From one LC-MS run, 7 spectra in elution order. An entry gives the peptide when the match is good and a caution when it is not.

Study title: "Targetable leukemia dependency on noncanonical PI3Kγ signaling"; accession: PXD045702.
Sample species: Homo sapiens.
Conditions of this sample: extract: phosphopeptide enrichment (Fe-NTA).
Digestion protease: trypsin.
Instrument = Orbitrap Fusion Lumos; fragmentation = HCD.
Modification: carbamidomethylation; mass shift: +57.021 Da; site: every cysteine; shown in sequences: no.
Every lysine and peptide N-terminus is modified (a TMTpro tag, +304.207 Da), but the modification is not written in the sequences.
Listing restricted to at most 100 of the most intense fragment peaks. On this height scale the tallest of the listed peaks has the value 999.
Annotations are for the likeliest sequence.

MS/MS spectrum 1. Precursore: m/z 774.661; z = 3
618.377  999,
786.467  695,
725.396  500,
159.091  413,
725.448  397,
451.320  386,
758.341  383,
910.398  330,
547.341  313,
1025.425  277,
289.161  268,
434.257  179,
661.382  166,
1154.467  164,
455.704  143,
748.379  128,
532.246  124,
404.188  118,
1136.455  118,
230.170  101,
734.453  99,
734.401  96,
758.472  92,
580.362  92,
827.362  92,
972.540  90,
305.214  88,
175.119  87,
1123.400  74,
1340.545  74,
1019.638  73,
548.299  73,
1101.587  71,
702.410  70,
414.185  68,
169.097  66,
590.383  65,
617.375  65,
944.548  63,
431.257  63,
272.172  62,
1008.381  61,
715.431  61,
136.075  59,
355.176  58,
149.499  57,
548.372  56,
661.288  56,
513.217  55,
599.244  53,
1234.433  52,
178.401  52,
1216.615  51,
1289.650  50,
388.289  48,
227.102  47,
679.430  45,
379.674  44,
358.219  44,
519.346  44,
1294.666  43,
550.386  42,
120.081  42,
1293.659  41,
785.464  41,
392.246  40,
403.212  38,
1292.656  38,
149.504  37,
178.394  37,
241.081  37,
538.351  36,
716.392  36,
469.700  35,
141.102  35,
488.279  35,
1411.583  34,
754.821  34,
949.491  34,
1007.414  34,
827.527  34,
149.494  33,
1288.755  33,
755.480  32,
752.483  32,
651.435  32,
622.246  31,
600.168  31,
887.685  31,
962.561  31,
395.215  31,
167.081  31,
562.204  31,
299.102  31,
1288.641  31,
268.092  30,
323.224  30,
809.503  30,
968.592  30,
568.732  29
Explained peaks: 175.119 y1, 289.161 y2, 404.188 y3, 532.246 y4, 661.288 y5, 758.341 y6, 379.674 y6^2, 434.257 b1, 547.341 b2, 618.377 b3, 715.431 b4, 786.467 b5, 972.540 b6, 1101.587 b7, 1216.615 b8, 827.362 y7-H3PO4, 414.185 y7-H3PO4^2, 1008.381 y8-H3PO4, 1123.400 y9-H3PO4, 562.204 y9-H3PO4^2, 519.346 a2, 590.383 a3, 758.472 a5, 944.548 a6, 141.102 int(AP-CO), 169.097 int(AP), 227.102 int(PE), 355.176 int(PAW), 599.244 int(PAWED), 159.091 Imm-W, 305.214 intact tag
Leading candidate: ELAPAWEDT(+79.97)S(+79.97)PEQDNR (99%)
Calculated monoisotopic mass: 2320.9575 Da | Intensity explained: 48% | Bonds covered: 14 of 15 | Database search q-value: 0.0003 | From protein: Microtubule-associated protein 1A (MAP1A, P78559) | Order not shown by the fragments: T9-S10

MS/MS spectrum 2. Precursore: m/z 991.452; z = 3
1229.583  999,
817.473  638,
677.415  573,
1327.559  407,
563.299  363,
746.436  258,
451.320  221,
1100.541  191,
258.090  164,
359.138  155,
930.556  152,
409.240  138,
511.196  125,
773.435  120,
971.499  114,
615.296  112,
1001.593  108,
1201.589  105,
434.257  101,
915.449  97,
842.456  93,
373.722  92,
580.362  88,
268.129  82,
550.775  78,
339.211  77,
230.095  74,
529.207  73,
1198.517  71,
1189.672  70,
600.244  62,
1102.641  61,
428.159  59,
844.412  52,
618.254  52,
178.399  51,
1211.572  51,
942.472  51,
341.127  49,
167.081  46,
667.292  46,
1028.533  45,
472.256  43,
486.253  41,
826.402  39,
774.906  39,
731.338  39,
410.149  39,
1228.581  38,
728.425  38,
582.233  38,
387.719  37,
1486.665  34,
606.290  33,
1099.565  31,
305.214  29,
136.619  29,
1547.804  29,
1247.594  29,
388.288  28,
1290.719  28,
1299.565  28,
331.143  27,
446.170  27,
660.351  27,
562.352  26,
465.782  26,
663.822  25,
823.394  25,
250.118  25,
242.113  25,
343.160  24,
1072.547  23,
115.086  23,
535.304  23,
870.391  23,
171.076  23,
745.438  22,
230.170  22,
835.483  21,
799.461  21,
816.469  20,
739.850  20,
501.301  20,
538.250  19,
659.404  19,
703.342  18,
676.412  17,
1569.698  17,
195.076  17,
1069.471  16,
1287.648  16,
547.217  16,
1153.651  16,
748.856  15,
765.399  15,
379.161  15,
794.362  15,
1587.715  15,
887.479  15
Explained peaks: 451.320 y1, 580.362 y2, 677.415 y3, 339.211 y3^2, 844.412 y4, 915.449 y5, 1028.533 y6, 1099.565 y7, 1287.648 y9, 823.394 y12^2, 434.257 b1, 563.299 b2, 660.351 b3, 773.435 b4, 1069.471 b6, 1198.517 b7, 1327.559 b8, 562.352 y2-H2O, 659.404 y3-H2O, 746.436 y4-H3PO4, 826.402 y4-H2O, 373.722 y4-H3PO4^2, 817.473 y5-H3PO4, 409.240 y5-H3PO4^2, 930.556 y6-H3PO4, 465.782 y6-H3PO4^2, 1001.593 y7-H3PO4, 501.301 y7-H3PO4^2, 1102.641 y8-H3PO4, 1189.672 y9-H3PO4, 1290.719 y10-H3PO4, 1547.804 y12-H3PO4, 842.456 b5-H3PO4, 971.499 b6-H3PO4, 1100.541 b7-H3PO4, 1229.583 b8-H3PO4, 1486.665 b10-H3PO4, 1587.715 b11-H3PO4, 535.304 a2, 745.438 a4, 1299.565 a8, 230.095 int(PC-CO), 258.090 int(PC), 341.127 int(PCT-H2O), 359.138 int(PCT), 446.170 int(PCTS), 547.217 int(PCTST), 618.254 int(PCTSTA), 305.214 intact tag
Leading candidate: EEPLS(+79.97)EEEPCTSTAIAS(+79.97)PEK (99%)
Calculated monoisotopic mass: 2971.3308 Da | Intensity explained: 76% | Bonds covered: 15 of 19 | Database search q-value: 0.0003 | From protein: Nucleolar protein 58 (NOP58, Q9Y2X3) | Order not shown by the fragments: S5-E6, P9-T11, S12-T13

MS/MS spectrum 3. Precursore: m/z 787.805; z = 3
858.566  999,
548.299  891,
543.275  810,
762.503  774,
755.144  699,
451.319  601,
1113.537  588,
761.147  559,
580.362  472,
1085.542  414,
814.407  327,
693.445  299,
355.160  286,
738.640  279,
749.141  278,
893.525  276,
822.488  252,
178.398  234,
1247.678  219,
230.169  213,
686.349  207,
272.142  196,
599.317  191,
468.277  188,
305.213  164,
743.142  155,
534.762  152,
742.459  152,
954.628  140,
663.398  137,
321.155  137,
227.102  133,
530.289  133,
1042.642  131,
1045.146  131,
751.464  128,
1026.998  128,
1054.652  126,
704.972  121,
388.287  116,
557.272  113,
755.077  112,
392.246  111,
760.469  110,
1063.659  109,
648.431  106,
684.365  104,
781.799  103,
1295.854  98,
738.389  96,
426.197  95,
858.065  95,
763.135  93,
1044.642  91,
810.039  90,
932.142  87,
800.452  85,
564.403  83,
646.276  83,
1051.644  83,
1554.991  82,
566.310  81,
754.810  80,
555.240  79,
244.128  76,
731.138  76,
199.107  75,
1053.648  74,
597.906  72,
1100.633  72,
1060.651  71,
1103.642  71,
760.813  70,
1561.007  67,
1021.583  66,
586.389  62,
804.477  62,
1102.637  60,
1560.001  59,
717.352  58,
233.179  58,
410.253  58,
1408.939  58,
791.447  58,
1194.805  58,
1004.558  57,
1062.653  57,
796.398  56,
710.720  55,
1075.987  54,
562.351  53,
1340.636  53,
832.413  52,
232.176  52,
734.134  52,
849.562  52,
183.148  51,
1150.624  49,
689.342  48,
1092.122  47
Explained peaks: 451.319 y1, 564.403 y2, 762.503 y4, 1194.805 y5, 597.906 y5^2, 1295.854 y6, 648.431 y6^2, 1408.939 y7, 704.972 y7^2, 810.039 y9^2, 858.566 y10^2, 392.246 b1, 646.276 b3, 800.452 b9^2, 849.562 y10-H2O^2, 548.299 b3-H3PO4, 751.464 b9-H3PO4^2, 791.447 b9-H2O^2, 755.144 parent-H3PO4^3, 781.799 parent-H2O^3, 954.628 int(PPILTK), 305.213 intact tag
Leading candidate: SSS(+79.97)PPILTKPTLK (75%); else SS(+79.97)SPPILTKPTLK (25%)
The doubt is over which residue is modified.
From protein: Histone acetyltransferase KAT6A (KAT6A, Q92794)

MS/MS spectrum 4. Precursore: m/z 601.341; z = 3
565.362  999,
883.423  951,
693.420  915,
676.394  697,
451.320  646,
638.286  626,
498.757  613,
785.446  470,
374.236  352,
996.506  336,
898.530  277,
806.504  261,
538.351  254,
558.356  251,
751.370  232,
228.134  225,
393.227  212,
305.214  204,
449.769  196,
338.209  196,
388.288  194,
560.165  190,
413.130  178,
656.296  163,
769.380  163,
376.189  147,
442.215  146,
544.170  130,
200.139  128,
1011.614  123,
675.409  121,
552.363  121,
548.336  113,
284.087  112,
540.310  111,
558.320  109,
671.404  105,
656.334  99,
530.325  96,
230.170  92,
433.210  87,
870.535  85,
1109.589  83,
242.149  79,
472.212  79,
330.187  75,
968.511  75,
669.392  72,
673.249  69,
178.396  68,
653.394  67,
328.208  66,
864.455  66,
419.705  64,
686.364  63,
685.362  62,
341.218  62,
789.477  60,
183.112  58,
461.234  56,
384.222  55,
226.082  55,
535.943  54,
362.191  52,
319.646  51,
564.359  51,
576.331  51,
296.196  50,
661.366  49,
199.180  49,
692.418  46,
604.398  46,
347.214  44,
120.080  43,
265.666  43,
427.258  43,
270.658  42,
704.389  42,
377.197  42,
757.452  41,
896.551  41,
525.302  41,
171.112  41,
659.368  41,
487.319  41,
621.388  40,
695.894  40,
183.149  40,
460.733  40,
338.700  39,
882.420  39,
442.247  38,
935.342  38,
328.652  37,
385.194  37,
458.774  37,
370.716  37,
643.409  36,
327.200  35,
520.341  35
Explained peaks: 451.320 y1, 565.362 y2, 693.420 y3, 347.214 y3^2, 806.504 y4, 472.212 b1, 656.296 b3, 769.380 b4, 883.423 b5, 996.506 b6, 1109.589 b7, 548.336 y2-NH3, 675.409 y3-H2O, 676.394 y3-NH3, 338.700 y3-NH3^2, 789.477 y4-NH3, 558.320 b3-H3PO4, 638.286 b3-H2O, 671.404 b4-H3PO4, 751.370 b4-H2O, 785.446 b5-H3PO4, 898.530 b6-H3PO4, 1011.614 b7-H3PO4, 968.511 a6, 200.139 int(LN-CO), 228.134 int(LN), 242.149 int(LQ), 341.218 int(LNL), 525.302 int(PSLNL), 305.214 intact tag
Leading candidate: S(+79.97)PSLNLLQNK (99%)
Calculated monoisotopic mass: 1800.9996 Da | Intensity explained: 57% | Bonds covered: 8 of 9 | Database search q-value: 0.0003 | From protein: Receptor-interacting serine/threonine-protein kinase 2 (RIPK2, O43353) | Order not shown by the fragments: P2-S3

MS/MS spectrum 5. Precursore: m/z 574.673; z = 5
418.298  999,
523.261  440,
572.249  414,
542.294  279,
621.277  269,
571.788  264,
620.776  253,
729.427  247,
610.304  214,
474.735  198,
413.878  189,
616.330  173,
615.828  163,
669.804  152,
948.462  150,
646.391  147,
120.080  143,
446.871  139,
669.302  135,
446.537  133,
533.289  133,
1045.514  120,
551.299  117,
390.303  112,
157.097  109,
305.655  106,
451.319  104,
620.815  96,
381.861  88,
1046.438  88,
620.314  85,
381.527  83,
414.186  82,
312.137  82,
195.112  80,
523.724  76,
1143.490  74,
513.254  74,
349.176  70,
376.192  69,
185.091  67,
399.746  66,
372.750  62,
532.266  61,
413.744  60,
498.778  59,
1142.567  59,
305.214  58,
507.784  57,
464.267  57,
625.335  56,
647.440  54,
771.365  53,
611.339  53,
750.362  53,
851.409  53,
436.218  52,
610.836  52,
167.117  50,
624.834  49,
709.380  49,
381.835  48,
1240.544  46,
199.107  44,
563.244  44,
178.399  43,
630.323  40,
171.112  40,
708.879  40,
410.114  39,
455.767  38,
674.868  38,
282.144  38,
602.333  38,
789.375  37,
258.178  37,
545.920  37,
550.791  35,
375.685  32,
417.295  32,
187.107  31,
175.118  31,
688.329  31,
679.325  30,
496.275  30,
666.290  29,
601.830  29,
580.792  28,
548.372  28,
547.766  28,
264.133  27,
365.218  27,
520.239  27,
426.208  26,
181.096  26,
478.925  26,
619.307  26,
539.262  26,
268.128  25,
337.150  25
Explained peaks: 175.118 y1, 376.192 y3, 513.254 y4, 610.304 y5, 305.655 y5^2, 1046.438 y9, 523.724 y9^2, 1143.490 y10, 572.249 y10^2, 381.835 y10^3, 1240.544 y11, 620.776 y11^2, 414.186 y11^3, 669.302 y12^2, 446.537 y12^3, 418.298 b1, 646.391 b3, 679.325 y6-H3PO4, 750.362 y7-H3PO4, 375.685 y7-H3PO4^2, 851.409 y8-H3PO4, 426.208 y8-H3PO4^2, 948.462 y9-H3PO4, 474.735 y9-H3PO4^2, 1045.514 y10-H3PO4, 523.261 y10-H3PO4^2, 563.244 y10-H2O^2, 1142.567 y11-H3PO4, 571.788 y11-H3PO4^2, 620.314 y12-H3PO4^2, 729.427 b4-H3PO4, 390.303 a1, 157.097 int(SP-CO), 167.117 int(PP-CO), 171.112 int(PT-CO), 181.096 int(PT-H2O), 185.091 int(SP), 187.107 int(VS), 195.112 int(PP), 199.107 int(PT), 264.133 int(SPP-H2O), 282.144 int(SPP), 410.114 int(PMT(+79.97)), 520.239 int(PTSSF), 619.307 int(PTSSFV), 120.080 Imm-F, 305.214 intact tag, 446.871 y12^3 13C, 620.815 y12-H3PO4^2 13C, 621.277 y11^2 13C, 669.804 y12^2 13C
Leading candidate: IPMT(+79.97)PTSSFVSPPPPTAS(+79.97)PHSNR (98%)
Calculated monoisotopic mass: 2868.3243 Da | Intensity explained: 67% | Bonds covered: 10 of 22 | From protein: Interferon regulatory factor 2-binding protein 2 (IRF2BP2, Q7Z5L9) | Order not shown by the fragments: P2-M3, T4-S11, P15-S18, S21-N22

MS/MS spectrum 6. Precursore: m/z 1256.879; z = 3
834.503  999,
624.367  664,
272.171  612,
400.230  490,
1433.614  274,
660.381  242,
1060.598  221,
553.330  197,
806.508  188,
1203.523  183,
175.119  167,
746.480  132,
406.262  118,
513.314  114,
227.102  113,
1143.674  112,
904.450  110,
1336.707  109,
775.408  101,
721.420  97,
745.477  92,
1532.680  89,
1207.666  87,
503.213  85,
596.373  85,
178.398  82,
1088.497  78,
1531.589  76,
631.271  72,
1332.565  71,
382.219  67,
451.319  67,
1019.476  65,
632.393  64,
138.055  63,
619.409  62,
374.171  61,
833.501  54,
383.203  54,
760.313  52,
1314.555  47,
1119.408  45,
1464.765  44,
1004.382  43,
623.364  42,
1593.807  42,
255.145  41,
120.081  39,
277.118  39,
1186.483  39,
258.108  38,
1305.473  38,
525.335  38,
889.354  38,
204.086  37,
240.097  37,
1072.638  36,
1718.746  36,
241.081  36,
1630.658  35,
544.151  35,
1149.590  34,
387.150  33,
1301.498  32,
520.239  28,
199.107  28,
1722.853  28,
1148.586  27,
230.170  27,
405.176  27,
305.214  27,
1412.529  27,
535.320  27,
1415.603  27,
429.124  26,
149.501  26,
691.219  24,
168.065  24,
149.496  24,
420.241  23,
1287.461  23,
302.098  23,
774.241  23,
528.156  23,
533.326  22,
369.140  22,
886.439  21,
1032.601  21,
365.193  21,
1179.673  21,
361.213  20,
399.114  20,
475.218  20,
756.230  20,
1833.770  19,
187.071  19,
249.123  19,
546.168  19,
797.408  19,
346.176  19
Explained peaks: 175.119 y1, 272.171 y2, 400.230 y3, 513.314 y4, 660.381 y5, 775.408 y6, 904.450 y7, 1019.476 y8, 1186.483 y9, 1301.498 y10, 1531.589 y12, 1630.658 y13, 406.262 b1, 553.330 b2, 624.367 b3, 721.420 b4, 834.503 b5, 1060.598 b7, 1207.666 b8, 1336.707 b9, 1464.765 b10, 1593.807 b11, 1722.853 b12, 255.145 y2-NH3, 382.219 y3-H2O, 383.203 y3-NH3, 886.439 y7-H2O, 1088.497 y9-H3PO4, 1203.523 y10-H3PO4, 1332.565 y11-H3PO4, 1412.529 y11-H2O, 1433.614 y12-H3PO4, 1532.680 y13-H3PO4, 1718.746 y15-H3PO4, 1833.770 y16-H3PO4, 535.320 b2-H2O, 525.335 a2, 596.373 a3, 806.508 a5, 1032.601 a7, 1179.673 a8, 187.071 int(GE), 199.107 int(PE-CO), 227.102 int(PE), 240.097 int(EQ-H2O), 249.123 int(EF-CO), 258.108 int(EQ), 277.118 int(EF), 302.098 int(DGE), 369.140 int(EQE-H2O), 374.171 int(PEF), 387.150 int(EQE), 405.176 int(FEQ), 503.213 int(PEFE), 631.271 int(PEFEQ), 760.313 int(PEFEQE), 120.081 Imm-F, 305.214 intact tag
Leading candidate: TFAPLPEFEQEEDDGEVTEDS(+79.97)DEDFIQPR (99%)
Calculated monoisotopic mass: 3767.6212 Da | Intensity explained: 80% | Bonds covered: 23 of 28 | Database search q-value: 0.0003 | From protein: E3 ubiquitin-protein ligase TRIM33 (TRIM33, Q9UPN9) | Order not shown by the fragments: P6-E7, D13-E16, T18-E19

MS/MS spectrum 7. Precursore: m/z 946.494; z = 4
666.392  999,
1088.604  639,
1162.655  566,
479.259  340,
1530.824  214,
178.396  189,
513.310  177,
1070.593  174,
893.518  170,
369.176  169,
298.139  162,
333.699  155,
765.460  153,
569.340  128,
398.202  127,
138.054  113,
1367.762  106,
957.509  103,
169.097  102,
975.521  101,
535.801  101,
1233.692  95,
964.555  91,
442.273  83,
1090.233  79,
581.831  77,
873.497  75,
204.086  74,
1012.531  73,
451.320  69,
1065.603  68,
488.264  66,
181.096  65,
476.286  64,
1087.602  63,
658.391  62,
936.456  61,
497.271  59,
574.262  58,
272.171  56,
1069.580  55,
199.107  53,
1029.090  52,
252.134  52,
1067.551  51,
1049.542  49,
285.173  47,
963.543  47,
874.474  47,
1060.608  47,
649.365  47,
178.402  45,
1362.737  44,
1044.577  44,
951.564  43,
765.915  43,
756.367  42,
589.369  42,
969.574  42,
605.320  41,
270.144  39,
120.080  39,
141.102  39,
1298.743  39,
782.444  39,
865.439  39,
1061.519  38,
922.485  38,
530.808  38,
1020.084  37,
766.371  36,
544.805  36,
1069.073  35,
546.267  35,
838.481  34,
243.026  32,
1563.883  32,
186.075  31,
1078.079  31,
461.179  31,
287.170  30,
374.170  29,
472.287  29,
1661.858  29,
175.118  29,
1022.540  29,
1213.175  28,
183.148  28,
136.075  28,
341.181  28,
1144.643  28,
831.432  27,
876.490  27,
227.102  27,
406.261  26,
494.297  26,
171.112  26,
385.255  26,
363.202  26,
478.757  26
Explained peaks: 175.118 y1, 272.171 y2, 385.255 y3, 472.287 y4, 569.340 y5, 285.173 y5^2, 666.392 y6, 333.699 y6^2, 765.460 y7, 893.518 y8, 964.555 y9, 1065.603 y10, 1162.655 y11, 581.831 y11^2, 1233.692 y12, 1362.737 y13, 1530.824 y15, 765.915 y15^2, 442.273 b1, 513.310 b2, 874.474 b5, 975.521 b6, 488.264 b6^2, 1088.604 b7, 544.805 b7^2, 1298.743 b9, 1661.858 b12, 831.432 b12^2, 649.365 y6-NH3, 876.490 y8-NH3, 1144.643 y11-H2O, 957.509 b6-H2O, 479.259 b6-H2O^2, 1070.593 b7-H2O, 535.801 b7-H2O^2, 1367.762 b10-H3PO4, 1563.883 b12-H3PO4, 782.444 b12-H3PO4^2, 922.485 b14-H3PO4^2, 1061.519 b16-H2O^2, 1078.079 b17-H3PO4^2, 1060.608 a7, 141.102 int(AP-CO), 169.097 int(AP), 171.112 int(PT-CO), 181.096 int(PT-H2O), 199.107 int(PT), 252.134 int(APT-H2O), 270.144 int(APT), 298.139 int(PAE), 341.181 int(APTA), 369.176 int(PAEA), 398.202 int(PTAQ), 497.271 int(PTAQV), 574.262 int(PLS(+79.97)PV), 136.075 Imm-Y
Leading candidate: HAPTYTIPLS(+79.97)PVLS(+79.97)PTLPAEAPTAQVPPSLPR (95%)
Calculated monoisotopic mass: 3781.9422 Da | Intensity explained: 75% | Bonds covered: 21 of 31 | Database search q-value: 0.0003 | From protein: mRNA-decapping enzyme 1A (DCP1A, Q9NPI6) | Order not shown by the fragments: P3-Y5, P8-L9, S10-V12, L13-L17, P18-A19